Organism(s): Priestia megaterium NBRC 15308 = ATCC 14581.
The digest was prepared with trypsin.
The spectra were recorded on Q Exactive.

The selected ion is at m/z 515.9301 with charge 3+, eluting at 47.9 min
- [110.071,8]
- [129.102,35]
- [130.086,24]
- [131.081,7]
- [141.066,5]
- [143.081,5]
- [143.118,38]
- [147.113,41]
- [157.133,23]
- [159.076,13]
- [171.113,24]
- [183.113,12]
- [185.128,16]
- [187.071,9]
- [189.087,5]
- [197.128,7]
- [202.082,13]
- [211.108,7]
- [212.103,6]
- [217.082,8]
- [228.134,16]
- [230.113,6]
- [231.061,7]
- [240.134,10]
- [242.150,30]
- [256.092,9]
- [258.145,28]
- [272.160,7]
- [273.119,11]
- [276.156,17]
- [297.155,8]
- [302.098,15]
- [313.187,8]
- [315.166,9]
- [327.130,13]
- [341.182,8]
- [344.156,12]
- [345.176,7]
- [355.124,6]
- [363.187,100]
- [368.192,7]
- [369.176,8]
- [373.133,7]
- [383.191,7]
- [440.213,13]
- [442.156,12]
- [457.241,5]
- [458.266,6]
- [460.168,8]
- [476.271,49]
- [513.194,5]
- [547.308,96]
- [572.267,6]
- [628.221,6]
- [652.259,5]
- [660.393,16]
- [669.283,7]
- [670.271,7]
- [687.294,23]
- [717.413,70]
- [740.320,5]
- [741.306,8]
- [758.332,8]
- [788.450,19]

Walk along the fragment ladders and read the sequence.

For precursor m/z 515.9301 and charge 3+: neutral mass 1544.768 Da.

y ladder, read from the C-terminal end, beginning with water plus a proton (19.018):
y1 147.113: +128.095 = K
y2 276.156: +129.043 = E
y3 363.187: +87.031 = S
y4 476.271: +113.084 = L/I
y5 547.308: +71.037 = A
y6 660.393: +113.085 = L/I
y7 717.413: +57.020 = G
y8 788.450: +71.037 = A
The whole peptide (MH+) lies 757.33 above the last y ion, matching a stretch that the mass alone does not identify

b series, reading in from the N-terminus, initial value a proton (1.007):
b2 228.134: +227.127 = a mass that would fit A + R, or L/I + N, or Q + V
b3 315.166: +87.032 = S
b5 457.241: +142.075 = a mass that would fit A + A
b6 572.267: +115.026 = D
b7 687.294: +115.027 = D
b8 758.332: +71.038 = A

Putting the steps together: [227.127 Da]S[142.075 Da]DDAAGLALSEK. This is not a full sequence. L stands for leucine or isoleucine, which have the same mass.

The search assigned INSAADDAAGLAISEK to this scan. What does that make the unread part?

- IN: calculated 227.127, observed 227.127
- AA: calculated 142.074, observed 142.075
Its calculated mass is 1544.768 Da, and the precursor gives 1544.768.

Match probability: 99%
Explained peaks: y3 (363.187), y5 (547.308), y7 (717.413), y4 (476.271), y1 (147.113), internal GL-CO (143.118), y1-H2O (129.102), internal AGL (242.150), y2-H2O (258.145), internal GL (171.113), y1-NH3 (130.086), b7 (687.294), internal LA-CO (157.133), y8 (788.450), y2 (276.156), internal LA (185.128), b2 (228.134), y6 (660.393), internal ADD (302.098), b5-NH3 (440.213), internal SA (159.076), internal NS (202.082), internal NSAA (344.156), internal NSA (273.119), internal AD (187.071), b3 (315.166), b8-NH3 (741.306), b3-H2O (297.155), internal SE (217.082), b4-NH3 (369.176), internal AAGL (313.187), b8 (758.332), b7-H2O (669.283), internal AIS (272.160), b4-H2O (368.192), b2-NH3 (211.108), internal DD (231.061), internal SA-CO (131.081), y3-H2O (345.176), b7-NH3 (670.271), internal AADD (373.133), internal SAA-H2O (212.103), internal SAA (230.113), b6 (572.267), internal SA-H2O (141.066), b5 (457.241), internal SE-CO (189.087), internal AA (143.081), b8-H2O (740.320)